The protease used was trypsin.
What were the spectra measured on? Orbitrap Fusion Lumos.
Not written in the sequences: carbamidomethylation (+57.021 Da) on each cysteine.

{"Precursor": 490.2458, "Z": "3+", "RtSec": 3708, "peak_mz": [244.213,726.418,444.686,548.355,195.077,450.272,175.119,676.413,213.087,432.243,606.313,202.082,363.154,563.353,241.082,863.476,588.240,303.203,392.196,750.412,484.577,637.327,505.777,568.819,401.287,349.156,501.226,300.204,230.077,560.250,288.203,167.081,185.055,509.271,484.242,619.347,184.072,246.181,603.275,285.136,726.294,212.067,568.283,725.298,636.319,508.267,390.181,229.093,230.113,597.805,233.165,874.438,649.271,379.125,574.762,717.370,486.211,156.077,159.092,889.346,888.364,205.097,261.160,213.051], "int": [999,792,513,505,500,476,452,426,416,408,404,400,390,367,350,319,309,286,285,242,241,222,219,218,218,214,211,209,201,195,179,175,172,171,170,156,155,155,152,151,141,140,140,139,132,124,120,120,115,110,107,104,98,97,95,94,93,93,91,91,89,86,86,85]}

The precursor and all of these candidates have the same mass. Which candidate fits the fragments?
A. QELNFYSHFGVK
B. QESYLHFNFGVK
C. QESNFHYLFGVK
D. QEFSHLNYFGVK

The answer is C.

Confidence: almost certain
What each peak is:
ion	m/z
int(SN-H2O)	184.072
int(SN)	202.082
int(FG)	205.097
a2	230.113
int(LF-CO)	233.165
b2-NH3	241.082
y2	246.181
int(LF)	261.160
int(FH)	285.136
y3	303.203
b6-H2O++	363.154
y7++	432.243
b7-H2O++	444.686
y4	450.272
prec-H2O+++	484.242
prec-H2O+++ iso1	484.577
int(SNFH)	486.211
b8-H2O++	501.226
y8++	505.777
y5	563.353
b9-H2O++	574.762
b5-H2O	588.240
y10-NH3++	597.805
b10-H2O++	603.275
y10++	606.313
b6-H2O	725.298
y6	726.418
y7	863.476
b7-H2O	888.364
b7-NH3	889.346